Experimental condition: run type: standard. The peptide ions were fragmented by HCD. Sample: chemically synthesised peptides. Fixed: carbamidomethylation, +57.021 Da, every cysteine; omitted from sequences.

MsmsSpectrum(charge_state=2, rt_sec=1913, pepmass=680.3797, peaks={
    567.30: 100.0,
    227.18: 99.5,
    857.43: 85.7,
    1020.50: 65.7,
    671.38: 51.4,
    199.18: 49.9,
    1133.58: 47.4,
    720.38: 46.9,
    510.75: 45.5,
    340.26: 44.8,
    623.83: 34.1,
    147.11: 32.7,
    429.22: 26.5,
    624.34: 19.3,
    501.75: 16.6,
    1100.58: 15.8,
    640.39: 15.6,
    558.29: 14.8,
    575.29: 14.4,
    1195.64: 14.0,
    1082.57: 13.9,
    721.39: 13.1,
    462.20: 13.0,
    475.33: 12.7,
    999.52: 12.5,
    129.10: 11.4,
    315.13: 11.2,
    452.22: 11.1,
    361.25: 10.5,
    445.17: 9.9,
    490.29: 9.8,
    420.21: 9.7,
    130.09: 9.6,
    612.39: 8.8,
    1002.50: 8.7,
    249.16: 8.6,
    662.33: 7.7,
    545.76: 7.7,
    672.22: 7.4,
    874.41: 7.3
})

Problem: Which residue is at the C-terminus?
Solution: Lysine, i.e. K.

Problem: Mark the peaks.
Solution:
| m/z | ion |
|---|---|
| 147.11 | y1 |
| 361.25 | y3 |
| 490.29 | y4 |
| 720.38 | y6 |
| 857.43 | y7 |
| 429.22 | y7²⁺ |
| 1020.50 | y8 |
| 510.75 | y8²⁺ |
| 1133.58 | y9 |
| 567.30 | y9²⁺ |
| 623.83 | y10²⁺ |
| 227.18 | b2 |
| 340.26 | b3 |
| 640.39 | b5 |
| 999.52 | b8 |
| 1100.58 | b9 |
| 129.10 | y1-H2O |
| 130.09 | y1-NH3 |
| 420.21 | y7-H2O²⁺ |
| 501.75 | y8-H2O²⁺ |
| 558.29 | y9-H2O²⁺ |
| 1195.64 | b10-H2O |
| 199.18 | a2 |
| 671.38 | parent-H2O²⁺ |

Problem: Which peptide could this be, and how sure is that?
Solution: LLLYHTEETIK (0.99)

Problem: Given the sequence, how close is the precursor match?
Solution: The error is +0.2 ppm, given a calculated m/z of 680.3796.

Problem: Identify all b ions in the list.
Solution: b2, b3, b5, b8 and b9.